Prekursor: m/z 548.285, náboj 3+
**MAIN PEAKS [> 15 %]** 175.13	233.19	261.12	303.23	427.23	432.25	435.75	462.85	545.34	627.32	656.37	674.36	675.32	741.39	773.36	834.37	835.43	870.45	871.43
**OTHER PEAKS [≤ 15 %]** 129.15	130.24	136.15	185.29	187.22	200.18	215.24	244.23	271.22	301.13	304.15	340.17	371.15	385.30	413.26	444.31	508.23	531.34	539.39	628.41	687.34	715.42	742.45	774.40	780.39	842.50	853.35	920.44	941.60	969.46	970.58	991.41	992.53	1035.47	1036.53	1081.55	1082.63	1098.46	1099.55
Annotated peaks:
y1 +R 175.13
y2 +Q 303.23
y3 +E 432.25
y4 +L 545.34
y5 +E 674.36
y6 +V 773.36
b3 +VRE 385.30
b5 +LE 627.32
b6 +N 741.39
b6(2+) 371.15
b7 +E 870.45
b7(2+) 435.75
b8 +V 969.46
b9 +E 1098.46
y5-18 656.37
b7-17 853.35
b9-17 1081.55
b5 13C 628.41
y5 13C 675.32
b6 13C 742.45
y6 13C 774.40
b7 13C 871.43
b8 13C 970.58
b9 13C 1099.55
Putative peptide: VRELENEVELEQR 99%
Modified residues: none
Explained intensity: 63%
Source protein: Slow myosin heavy chain 1 isoform X1 (smyhc1, A0ACD6B7H9)
Taxon: Danio rerio

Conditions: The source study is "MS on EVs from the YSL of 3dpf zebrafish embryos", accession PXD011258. Sample origin: Danio rerio. Embryos dissociated with collagenase I; exosomes isolated from supernatant by ultracentrifugation; GFP-trap enrichment; nanoLC C18 100 min gradient on Orbitrap Fusion, HCD with ion trap MS2. Sample conditions: material: extracellular vesicles. Proteolysis: trypsin. Note that the data were acquired on LTQ Orbitrap with HCD fragmentation. Fragment masses are of low resolution, good to about 0.5 m/z.